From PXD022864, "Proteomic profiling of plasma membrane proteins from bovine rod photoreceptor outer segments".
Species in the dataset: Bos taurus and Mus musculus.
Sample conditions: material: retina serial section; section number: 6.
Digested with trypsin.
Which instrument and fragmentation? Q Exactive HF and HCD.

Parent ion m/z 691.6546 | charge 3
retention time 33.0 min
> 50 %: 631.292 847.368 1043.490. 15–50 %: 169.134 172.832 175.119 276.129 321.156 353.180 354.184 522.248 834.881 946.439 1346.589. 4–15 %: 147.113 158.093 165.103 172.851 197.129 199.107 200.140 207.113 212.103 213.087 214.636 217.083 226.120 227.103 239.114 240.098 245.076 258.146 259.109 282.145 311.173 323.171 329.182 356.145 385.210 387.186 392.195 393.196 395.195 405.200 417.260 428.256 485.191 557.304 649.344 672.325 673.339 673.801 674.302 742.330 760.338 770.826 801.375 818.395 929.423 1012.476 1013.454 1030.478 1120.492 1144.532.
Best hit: AKEVEN(+0.98)EQTPVSEPEEEK
Certainty: firm, 98%
Modifications: deamidation on N6
Chemical formula: C86H137N21O38
Theoretical neutral mass: 2071.9433 Da
Mass error: -0.7 ppm
Intensity explained: 61%
Bonds covered: 13 of 17
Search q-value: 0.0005
Organism: Mus musculus
Measured neutral mass: 2071.942 Da
Order not shown by the fragments: A1-K2, E5-N6, P14-E15
Fragment matches:
631.29  y5
847.37  y7
1043.49  y9
169.13  int PV-CO
834.88  b15(2+)
946.44  y8
522.25  y9(2+)
356.15  int EPE
258.15  y2-H2O
485.19  int EPEE
200.14  b2
929.42  b8
1030.48  b9
760.34  y6
227.10  int EP
801.38  b7
197.13  int PV
1012.48  b9-H2O
147.11  y1
245.08  int EN(+0.98)
405.20  y3
385.21  int TPVS
387.19  y3-H2O
329.18  b3
672.33  b6
199.11  int TP
742.33  y6-H2O
311.17  b3-H2O
259.11  y4-NH3(2+)
1013.45  b9-NH3
428.26  b4
1144.53  y10
217.08  int SE